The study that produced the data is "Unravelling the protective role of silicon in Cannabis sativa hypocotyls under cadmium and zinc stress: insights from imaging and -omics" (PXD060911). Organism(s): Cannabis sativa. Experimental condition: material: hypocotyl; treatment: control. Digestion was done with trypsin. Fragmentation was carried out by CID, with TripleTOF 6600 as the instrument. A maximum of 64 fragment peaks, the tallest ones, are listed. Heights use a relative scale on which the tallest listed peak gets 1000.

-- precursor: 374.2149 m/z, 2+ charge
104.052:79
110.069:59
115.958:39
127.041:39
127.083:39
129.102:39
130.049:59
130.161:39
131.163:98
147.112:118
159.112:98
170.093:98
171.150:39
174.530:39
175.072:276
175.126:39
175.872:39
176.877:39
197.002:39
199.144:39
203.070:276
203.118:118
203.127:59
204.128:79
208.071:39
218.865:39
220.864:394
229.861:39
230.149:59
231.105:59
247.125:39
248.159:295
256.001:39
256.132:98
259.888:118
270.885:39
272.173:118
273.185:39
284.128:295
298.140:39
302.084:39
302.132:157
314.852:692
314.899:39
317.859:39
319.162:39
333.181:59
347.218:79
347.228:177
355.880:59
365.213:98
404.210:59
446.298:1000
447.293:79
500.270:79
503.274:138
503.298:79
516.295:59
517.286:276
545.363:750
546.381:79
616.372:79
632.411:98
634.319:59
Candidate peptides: {"DSVVVTK": "almost certain"}
PTMs: none | Monoisotopic mass: 746.4174 Da | Error: -2.9 ppm | Intensity explained: 47% | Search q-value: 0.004 | Order not shown by the fragments: D1-S2
What each peak is: y1 +K (147.112) | y2 +T (248.159) | y3 +V (347.228) | y4 +V (446.298) | y5 +V (545.363) | y5^2 (273.185) | b2 +DS (203.070) | b3 +V (302.132) | b5 +VV (500.270) | y1-18 (129.102) | y2-18 (230.149) | b3-18 (284.128) | a2 (175.072) | precursor-18^2 (365.213) | VV-28 internal (171.150) | VV internal (199.144)